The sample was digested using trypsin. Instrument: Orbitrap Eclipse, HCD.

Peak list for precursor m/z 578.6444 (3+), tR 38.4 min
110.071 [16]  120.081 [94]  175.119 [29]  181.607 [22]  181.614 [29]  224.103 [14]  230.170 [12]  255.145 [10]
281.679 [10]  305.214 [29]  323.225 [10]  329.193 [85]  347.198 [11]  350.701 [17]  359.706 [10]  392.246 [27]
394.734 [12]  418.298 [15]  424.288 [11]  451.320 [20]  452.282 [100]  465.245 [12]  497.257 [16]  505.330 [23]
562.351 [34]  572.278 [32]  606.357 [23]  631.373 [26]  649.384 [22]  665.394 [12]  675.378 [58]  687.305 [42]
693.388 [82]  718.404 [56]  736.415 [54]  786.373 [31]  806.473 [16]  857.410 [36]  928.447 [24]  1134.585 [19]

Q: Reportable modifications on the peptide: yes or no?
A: Yes. On the peptide: a TMTpro tag on the N-terminus.

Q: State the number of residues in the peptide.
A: 14 residues long.

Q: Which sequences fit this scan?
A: [TMTpro]-FPGSLAAVDQDGPR [99%]

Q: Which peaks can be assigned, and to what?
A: immonium F at 120.081 | y(1) at 175.119 | y(2)-NH3 at 255.145 | intact tag at 305.214 | y(3) at 329.193 | a(1) at 424.288 | b(1) at 452.282 | y(5) at 572.278 | b(3) at 606.357 | a(4) at 665.394 | b(4)-H2O at 675.378 | y(6) at 687.305 | b(4) at 693.388 | y(7) at 786.373 | b(5) at 806.473 | y(8) at 857.410 | y(9) at 928.447

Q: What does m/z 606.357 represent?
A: The ion observed at m/z 606.357 is b(3). It represents the first 3 residues (FPG), charge 1+.

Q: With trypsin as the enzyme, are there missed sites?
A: It has none.

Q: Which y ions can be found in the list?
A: y1, y3, y5, y6, y7, y8 and y9.

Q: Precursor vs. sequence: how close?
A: The expected m/z is 578.6429, making the error +2.6 ppm.